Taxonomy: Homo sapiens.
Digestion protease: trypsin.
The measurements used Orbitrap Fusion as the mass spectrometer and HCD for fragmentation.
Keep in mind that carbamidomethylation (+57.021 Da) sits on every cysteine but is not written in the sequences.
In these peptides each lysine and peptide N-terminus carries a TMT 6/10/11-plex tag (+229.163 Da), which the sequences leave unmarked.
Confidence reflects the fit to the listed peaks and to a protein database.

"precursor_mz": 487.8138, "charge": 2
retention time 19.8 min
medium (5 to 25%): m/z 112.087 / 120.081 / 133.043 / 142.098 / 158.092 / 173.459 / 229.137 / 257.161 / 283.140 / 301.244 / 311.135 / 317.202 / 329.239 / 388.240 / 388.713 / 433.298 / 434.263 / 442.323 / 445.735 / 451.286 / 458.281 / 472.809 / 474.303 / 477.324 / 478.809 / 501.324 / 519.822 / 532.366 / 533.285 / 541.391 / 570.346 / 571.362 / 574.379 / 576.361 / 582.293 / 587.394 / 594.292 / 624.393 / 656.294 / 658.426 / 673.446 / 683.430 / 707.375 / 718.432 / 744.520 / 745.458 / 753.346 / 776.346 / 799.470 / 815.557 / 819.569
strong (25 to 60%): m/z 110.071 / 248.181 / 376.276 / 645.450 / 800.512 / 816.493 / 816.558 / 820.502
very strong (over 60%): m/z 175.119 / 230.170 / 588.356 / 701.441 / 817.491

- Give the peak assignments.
  y(1)+	175.119
y(4)+	474.303
y(5)+	587.394
y(6)+	658.426
b(1)+	317.202
b(2)+	388.240
b(3)+	501.324
b(4)+	588.356
b(5)+	701.441
b(6)+	800.512
y(1)-NH3+	158.092
y(2)-NH3+	257.161
b(4)-H2O+	570.346
b(5)-H2O+	683.430
a(5)+	673.446
precursor-H2O++	478.809
imm R-NH3	112.087
tag ion	230.170

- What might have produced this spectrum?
  SALSIVR
Confidence: 0.99
Other contenders: none

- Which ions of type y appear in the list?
  y1, y4, y5 and y6.

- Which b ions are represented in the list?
  b1, b2, b3, b4, b5 and b6.